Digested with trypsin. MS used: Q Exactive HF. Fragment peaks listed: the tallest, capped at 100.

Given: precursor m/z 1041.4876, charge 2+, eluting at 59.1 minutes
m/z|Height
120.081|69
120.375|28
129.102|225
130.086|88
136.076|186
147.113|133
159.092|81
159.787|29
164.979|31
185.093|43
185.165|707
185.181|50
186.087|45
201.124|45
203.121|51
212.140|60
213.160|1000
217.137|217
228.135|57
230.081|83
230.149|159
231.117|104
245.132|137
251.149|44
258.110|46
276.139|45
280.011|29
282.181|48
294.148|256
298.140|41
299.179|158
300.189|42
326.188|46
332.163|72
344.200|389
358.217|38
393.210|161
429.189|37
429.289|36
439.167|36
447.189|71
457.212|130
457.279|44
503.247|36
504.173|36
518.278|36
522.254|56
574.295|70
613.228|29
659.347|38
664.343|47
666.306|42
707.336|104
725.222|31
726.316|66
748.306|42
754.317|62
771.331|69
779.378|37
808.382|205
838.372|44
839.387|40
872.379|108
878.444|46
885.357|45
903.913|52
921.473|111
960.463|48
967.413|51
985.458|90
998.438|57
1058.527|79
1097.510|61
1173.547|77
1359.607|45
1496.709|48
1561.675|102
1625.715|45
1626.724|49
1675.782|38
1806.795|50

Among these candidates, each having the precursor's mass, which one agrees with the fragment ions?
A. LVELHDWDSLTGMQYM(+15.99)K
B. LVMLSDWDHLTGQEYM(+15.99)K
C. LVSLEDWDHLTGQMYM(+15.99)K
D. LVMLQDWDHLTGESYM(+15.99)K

B

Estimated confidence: 99%
Ion assignments: 129.102 = y(1)-18; 130.086 = y(1)-17; 136.076 = imm(Y); 147.113 = y(1); 159.092 = imm(W); 185.165 = a(2); 186.087 = GQ internal; 201.124 = LS internal; 203.121 = VM-28 internal; 213.160 = b(2); 217.137 = ML-28 internal; 230.149 = y(2)-64; 231.117 = VM internal; 245.132 = ML internal; 251.149 = HL internal; 258.110 = QE internal; 276.139 = y(2)-18; 294.148 = y(2); 326.188 = b(3)-18; 332.163 = MLS internal; 344.200 = b(3); 393.210 = y(3)-64; 429.289 = a(4); 447.189 = MLSD internal; 457.212 = y(3); 457.279 = b(4); 504.173 = SDWD internal; 522.254 = y(4)-64; 659.347 = b(6); 707.336 = y(6)-64; 754.317 = y(6)-17; 771.331 = y(6); 808.382 = y(7)-64; 872.379 = y(7); 921.473 = y(8)-64; 960.463 = b(8); 985.458 = y(8); 1058.527 = y(9)-64; 1097.510 = b(9); 1173.547 = y(10)-64; 1496.709 = b(13); 1625.715 = y(13); 1626.724 = y(13) 13C